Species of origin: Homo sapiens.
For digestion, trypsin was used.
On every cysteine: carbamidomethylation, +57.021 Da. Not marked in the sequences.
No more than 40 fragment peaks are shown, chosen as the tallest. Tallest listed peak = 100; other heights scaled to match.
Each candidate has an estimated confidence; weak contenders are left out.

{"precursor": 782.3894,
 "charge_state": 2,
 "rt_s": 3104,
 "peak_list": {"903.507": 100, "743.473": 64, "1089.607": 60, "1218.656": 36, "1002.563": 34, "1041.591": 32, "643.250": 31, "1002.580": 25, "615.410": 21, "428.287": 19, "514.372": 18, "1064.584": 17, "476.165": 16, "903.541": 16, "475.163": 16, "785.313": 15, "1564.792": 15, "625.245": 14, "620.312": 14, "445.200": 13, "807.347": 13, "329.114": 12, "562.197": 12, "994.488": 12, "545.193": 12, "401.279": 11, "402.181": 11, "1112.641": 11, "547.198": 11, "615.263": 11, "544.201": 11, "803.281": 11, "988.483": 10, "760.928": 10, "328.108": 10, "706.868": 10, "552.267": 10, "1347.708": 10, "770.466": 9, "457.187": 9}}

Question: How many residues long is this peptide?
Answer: Residues: 14.

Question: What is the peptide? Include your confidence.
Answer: DTEESVCGATLLLR
Assignment confidence: 0.99

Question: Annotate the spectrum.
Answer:
  514.372 y4
  615.410 y5
  743.473 y7
  903.507 y8
  1002.580 y9
  1089.607 y10
  1218.656 y11
  1347.708 y12
  475.163 b4
  562.197 b5
  328.108 b3-H2O
  643.250 b6-H2O
  803.281 b7-H2O

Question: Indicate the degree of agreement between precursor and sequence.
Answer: From the calculated m/z, 782.3878, an error of +2.1 ppm follows.

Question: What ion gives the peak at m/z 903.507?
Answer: The annotation at m/z 903.507 is y8, which stands for the last 8 residues (CGATLLLR), charge 1+.